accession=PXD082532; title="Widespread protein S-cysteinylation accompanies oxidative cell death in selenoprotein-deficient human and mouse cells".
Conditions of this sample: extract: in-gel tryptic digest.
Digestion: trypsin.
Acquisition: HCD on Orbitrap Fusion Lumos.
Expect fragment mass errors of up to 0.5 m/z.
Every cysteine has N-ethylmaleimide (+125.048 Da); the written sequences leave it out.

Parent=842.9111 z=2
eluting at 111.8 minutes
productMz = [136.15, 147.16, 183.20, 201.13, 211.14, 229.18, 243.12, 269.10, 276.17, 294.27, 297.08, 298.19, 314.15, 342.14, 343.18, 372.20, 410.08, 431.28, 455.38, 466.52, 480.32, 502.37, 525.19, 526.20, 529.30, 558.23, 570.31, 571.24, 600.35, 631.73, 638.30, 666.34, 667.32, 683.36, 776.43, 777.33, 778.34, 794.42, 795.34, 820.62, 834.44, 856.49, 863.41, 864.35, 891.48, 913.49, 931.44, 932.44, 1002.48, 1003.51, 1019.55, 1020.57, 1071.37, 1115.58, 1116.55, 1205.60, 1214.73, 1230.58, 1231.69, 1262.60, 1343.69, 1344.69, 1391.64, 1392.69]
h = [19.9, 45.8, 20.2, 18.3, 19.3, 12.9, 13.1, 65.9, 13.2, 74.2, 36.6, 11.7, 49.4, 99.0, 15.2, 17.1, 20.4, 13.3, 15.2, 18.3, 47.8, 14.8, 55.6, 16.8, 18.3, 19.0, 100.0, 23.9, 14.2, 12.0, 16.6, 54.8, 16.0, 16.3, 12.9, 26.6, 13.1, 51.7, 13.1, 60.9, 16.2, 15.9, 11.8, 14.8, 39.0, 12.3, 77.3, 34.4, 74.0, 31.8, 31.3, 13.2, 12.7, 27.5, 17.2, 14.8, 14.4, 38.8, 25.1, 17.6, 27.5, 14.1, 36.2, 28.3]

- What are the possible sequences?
  - CILDLAHQWGEFK 0.99

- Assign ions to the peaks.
  * 147.16 = y1
* 201.13 = a1
* 276.17 = y2-H2O
* 294.27 = y2
* 314.15 = a2
* 342.14 = b2
* 455.38 = b3
* 466.52 = y7²⁺
* 480.32 = y4
* 558.23 = y9²⁺
* 570.31 = b4
* 571.24 = b4 M+1
* 666.34 = y5
* 667.32 = y5 M+1
* 683.36 = b5
* 776.43 = y6-H2O
* 777.33 = y6-NH3
* 778.34 = y6-NH3 M+1
* 794.42 = y6
* 795.34 = y6 M+1
* 863.41 = a7
* 891.48 = b7
* 913.49 = y7-H2O
* 931.44 = y7
* 932.44 = y7 M+1
* 1002.48 = y8
* 1003.51 = y8 M+1
* 1019.55 = b8
* 1020.57 = b8 M+1
* 1115.58 = y9
* 1116.55 = y9 M+1
* 1205.60 = b9
* 1230.58 = y10
* 1231.69 = y10 M+1
* 1262.60 = b10
* 1343.69 = y11
* 1344.69 = y11 M+1
* 1391.64 = b11
* 1392.69 = b11 M+1

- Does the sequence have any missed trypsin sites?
  Missed sites: 0.

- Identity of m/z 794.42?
  The ion y6 accounts for m/z 794.42: the last 6 residues (QWGEFK), charge 1+.